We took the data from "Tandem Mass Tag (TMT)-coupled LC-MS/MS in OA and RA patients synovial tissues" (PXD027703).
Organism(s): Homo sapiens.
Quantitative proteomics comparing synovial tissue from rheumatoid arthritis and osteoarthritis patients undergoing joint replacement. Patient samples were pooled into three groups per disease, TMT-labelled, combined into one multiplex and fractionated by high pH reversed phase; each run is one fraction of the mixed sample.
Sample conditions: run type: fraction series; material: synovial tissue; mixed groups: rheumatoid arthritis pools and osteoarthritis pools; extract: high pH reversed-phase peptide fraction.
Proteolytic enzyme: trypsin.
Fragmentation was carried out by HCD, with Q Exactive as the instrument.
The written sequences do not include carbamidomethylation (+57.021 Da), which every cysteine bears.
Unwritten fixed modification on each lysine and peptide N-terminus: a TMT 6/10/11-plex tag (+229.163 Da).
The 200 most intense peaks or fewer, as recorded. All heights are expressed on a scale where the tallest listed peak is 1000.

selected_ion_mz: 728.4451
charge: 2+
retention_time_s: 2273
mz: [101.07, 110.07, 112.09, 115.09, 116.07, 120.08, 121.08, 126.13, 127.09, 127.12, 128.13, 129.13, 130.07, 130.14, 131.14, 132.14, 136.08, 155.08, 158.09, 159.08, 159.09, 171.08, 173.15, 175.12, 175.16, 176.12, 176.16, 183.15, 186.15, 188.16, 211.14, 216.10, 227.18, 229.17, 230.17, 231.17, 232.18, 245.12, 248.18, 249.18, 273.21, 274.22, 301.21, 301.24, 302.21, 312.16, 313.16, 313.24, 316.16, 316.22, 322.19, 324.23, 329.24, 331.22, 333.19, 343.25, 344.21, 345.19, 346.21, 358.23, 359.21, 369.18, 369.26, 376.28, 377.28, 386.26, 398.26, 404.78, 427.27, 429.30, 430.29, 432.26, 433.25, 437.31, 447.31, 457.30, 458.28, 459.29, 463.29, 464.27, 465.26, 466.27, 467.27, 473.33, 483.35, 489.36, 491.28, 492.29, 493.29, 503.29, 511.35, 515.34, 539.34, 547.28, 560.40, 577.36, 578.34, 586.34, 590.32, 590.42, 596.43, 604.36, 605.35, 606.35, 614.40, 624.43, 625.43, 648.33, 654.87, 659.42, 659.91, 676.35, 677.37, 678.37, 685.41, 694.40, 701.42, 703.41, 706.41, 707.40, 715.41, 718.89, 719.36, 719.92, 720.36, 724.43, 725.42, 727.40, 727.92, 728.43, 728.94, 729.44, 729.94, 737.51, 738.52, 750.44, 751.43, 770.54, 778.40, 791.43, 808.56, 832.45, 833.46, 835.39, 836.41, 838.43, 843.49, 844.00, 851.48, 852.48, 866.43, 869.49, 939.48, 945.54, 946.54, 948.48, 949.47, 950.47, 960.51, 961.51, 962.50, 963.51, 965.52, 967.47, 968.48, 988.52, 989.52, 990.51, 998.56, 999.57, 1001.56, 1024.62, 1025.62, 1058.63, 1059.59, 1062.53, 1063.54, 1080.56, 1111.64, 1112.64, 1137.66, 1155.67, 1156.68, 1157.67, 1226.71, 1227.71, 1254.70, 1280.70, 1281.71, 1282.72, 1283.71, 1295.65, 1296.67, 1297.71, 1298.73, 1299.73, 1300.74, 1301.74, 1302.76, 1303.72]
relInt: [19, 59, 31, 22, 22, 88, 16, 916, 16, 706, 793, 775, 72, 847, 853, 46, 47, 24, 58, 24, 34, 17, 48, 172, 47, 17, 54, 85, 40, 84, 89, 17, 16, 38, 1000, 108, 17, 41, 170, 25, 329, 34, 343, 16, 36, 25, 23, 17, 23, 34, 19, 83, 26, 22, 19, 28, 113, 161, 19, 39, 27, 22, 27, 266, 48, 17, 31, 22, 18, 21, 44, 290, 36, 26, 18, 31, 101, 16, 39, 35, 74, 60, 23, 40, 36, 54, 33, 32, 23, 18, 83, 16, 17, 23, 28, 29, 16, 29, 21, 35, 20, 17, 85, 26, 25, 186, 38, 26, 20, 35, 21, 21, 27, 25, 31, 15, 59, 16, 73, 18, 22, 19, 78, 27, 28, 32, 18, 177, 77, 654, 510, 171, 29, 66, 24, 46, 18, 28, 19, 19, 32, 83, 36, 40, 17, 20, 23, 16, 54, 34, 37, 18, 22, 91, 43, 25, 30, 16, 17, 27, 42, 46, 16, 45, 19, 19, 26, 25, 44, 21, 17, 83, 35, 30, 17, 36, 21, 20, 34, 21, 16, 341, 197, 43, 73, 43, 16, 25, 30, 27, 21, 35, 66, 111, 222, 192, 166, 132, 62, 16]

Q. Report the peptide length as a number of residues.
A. Length: 12 residues.

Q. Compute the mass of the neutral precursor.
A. The neutral mass is 1454.876 Da, from (m/z − 1.00728) × 2.

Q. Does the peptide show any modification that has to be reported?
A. No, there is none to report.

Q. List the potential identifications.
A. APILIATDVASR
Conf.: 0.90

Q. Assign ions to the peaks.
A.
- 175.12: y1
- 333.19: y3
- 432.26: y4
- 547.28: y5
- 648.33: y6
- 832.45: y8
- 945.54: y9
- 1058.63: y10
- 1155.67: y11
- 578.34: y11++
- 301.21: b1
- 398.26: b2
- 511.35: b3
- 624.43: b4
- 737.51: b5
- 808.56: b6
- 1024.62: b8
- 158.09: y1-NH3
- 245.12: y2-NH3
- 316.16: y3-NH3
- 464.27: y9-H2O++
- 1137.66: y11-H2O
- 273.21: a1
- 483.35: a3
- 596.43: a4
- 719.92: precursor-NH3++
- 324.23: int(PIL)
- 437.31: int(PILI)
- 112.09: imm(R-NH3)
- 230.17: whole tag
- 126.13: reporter ion
- 127.12: reporter ion
- 128.13: reporter ion
- 129.13: reporter ion
- 130.14: reporter ion
- 131.14: reporter ion
- 132.14: reporter ion M+1
- 176.12: y1 M+1
- 231.17: whole tag M+1
- 232.18: whole tag M+2
- 274.22: a1 M+1
- 302.21: b1 M+1
- 625.43: b4 M+1
- 738.52: b5 M+1
- 833.46: y8 M+1
- 946.54: y9 M+1
- 1025.62: b8 M+1
- 1156.68: y11 M+1
- 1157.67: y11 M+2
Another precursor seems to contribute: DLFTCTIK [z=2] - y1 376.28, b2 458.28, y2 489.36, b3 605.35, y4 750.44, y5 851.48, b5 866.43, b6 967.47, y6 998.56, b7 1080.56, y7 1111.64